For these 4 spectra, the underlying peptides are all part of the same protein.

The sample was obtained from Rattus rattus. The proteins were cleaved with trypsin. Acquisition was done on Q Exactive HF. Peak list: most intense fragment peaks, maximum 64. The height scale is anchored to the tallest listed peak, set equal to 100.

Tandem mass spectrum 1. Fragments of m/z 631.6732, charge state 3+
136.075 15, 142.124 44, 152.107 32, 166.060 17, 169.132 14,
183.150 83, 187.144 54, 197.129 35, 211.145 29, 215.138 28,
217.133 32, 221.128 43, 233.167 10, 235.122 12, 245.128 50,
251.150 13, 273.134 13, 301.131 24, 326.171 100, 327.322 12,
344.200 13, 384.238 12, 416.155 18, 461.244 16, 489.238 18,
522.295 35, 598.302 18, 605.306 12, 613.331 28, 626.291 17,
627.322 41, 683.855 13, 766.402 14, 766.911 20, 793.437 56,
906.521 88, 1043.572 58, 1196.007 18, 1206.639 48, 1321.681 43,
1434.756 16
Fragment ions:
* 136.08 = immonium Y
* 187.14 = a2
* 197.13 = b2-H2O
* 215.14 = b2
* 326.17 = internal PLD
* 344.20 = b3-H2O
* 384.24 = internal LNR
* 416.16 = internal DYH
* 489.24 = internal PLDY
* 522.30 = y8^2
* 626.29 = internal PLDYH
* 766.40 = y12^2
* 766.91 = y12^2 13C
* 793.44 = y6
* 906.52 = y7
* 1043.57 = y8
* 1206.64 = y9
* 1321.68 = y10
* 1434.76 = y11
Peptide call: LTFPLDYHLNRPFIF (0.99)

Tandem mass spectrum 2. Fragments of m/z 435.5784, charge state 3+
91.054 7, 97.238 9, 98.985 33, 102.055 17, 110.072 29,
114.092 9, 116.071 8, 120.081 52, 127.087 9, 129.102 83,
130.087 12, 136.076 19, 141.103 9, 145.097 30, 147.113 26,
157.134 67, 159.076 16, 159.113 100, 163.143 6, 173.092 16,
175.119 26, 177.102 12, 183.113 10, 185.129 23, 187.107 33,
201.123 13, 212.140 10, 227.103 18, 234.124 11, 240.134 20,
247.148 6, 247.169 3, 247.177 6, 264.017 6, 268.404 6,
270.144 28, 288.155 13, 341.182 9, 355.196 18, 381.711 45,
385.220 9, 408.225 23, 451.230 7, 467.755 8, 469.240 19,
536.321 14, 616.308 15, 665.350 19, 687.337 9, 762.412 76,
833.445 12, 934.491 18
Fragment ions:
* 102.06 = immonium E
* 120.08 = immonium F
* 129.10 = y1-H2O
* 130.09 = y1-NH3
* 147.11 = y1
* 157.13 = a2
* 185.13 = b2
* 270.14 = internal TAP
* 288.16 = internal SVT
* 355.20 = internal PEK
* 381.71 = y6^2
* 408.23 = y3
* 467.76 = y8^2
* 469.24 = internal PEKN
* 536.32 = y4
* 616.31 = internal PEKNF
* 665.35 = y5
* 762.41 = y6
* 833.45 = y7
* 934.49 = y8
Peptide call: LASVTAPEKNFK (0.99)

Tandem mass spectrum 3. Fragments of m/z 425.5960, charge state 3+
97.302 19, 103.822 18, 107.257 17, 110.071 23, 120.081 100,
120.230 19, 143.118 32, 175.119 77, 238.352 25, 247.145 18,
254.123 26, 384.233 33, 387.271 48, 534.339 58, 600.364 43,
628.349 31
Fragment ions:
* 120.08 = immonium F
* 175.12 = y1
* 247.15 = internal FV
* 384.23 = b3
* 387.27 = y3
* 534.34 = y4
Peptide call: LNRPFIFVLR (0.99)

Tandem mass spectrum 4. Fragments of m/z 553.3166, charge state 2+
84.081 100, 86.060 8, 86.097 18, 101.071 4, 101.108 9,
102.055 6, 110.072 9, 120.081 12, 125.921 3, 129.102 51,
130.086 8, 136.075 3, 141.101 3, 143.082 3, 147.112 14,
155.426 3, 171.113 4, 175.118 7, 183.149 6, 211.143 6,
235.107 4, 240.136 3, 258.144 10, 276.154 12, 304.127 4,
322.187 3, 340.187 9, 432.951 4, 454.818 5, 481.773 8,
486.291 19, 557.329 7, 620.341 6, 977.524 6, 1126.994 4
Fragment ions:
* 84.08 = immonium K-NH3
* 86.10 = immonium L/I
* 101.11 = a1
* 102.06 = immonium E
* 120.08 = immonium F
* 129.10 = y1-H2O
* 130.09 = y1-NH3
* 147.11 = y1
* 258.14 = y2-H2O
* 276.15 = y2
* 340.19 = internal PLE
* 486.29 = y4
* 557.33 = y5
* 620.34 = b6
* 977.52 = y9
Peptide call: KSSFVAPLEK (0.99)

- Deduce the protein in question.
  Alpha-2 antiplasmin (Serpinf1, Q68G45, Rattus norvegicus).

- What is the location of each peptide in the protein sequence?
  LASVTAPEKNFK (126-137), KSSFVAPLEK (151-160), LTFPLDYHLNRPFIF (382-396), LNRPFIFVLR (390-399).

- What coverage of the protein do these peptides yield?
  In residues: 40 of 418, or 10%.